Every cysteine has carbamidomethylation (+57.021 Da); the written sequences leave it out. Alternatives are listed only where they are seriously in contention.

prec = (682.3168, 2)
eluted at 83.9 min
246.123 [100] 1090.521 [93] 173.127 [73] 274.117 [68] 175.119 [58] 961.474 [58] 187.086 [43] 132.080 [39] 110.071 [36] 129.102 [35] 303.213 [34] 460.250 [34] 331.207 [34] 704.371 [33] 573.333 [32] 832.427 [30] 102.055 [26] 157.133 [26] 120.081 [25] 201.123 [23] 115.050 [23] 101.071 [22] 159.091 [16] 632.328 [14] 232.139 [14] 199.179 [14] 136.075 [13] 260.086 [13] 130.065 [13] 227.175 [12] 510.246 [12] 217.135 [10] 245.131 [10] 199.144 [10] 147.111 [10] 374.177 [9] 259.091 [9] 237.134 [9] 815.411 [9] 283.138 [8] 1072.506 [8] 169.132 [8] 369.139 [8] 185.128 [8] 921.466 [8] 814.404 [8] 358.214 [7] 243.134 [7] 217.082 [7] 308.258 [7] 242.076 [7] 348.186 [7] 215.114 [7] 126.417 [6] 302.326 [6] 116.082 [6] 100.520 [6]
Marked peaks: 101.071 (imm(Q)) | 102.055 (imm(E)) | 159.091 (imm(W)) | 175.119 (y1) | 215.114 (y2-NH3) | 217.135 (int(ML-CO)) | 232.139 (y2) | 243.134 (int(LE)) | 245.131 (int(ML)) | 246.123 (a2) | 259.091 (int(EE)) | 274.117 (b2) | 331.207 (y3) | 460.250 (y4) | 573.333 (y5) | 704.371 (y6) | 815.411 (y7-NH3) | 832.427 (y7) | 961.474 (y8) | 1072.506 (y9-H2O) | 1090.521 (y9)
Candidates, best first:
  SWEEQMLEVGR - 99%
Modified residues: none | Intensity explained: 53% | Backbone bonds with an ion: 9 of 10 | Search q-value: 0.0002 | Taxon: Felis catus

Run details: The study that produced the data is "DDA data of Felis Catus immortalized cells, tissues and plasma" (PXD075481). Organism(s): Felis catus. The sample: material: brain tissue; health: healthy. Proteolysis was carried out with trypsin. Note that the data were acquired on Q Exactive HF with HCD fragmentation.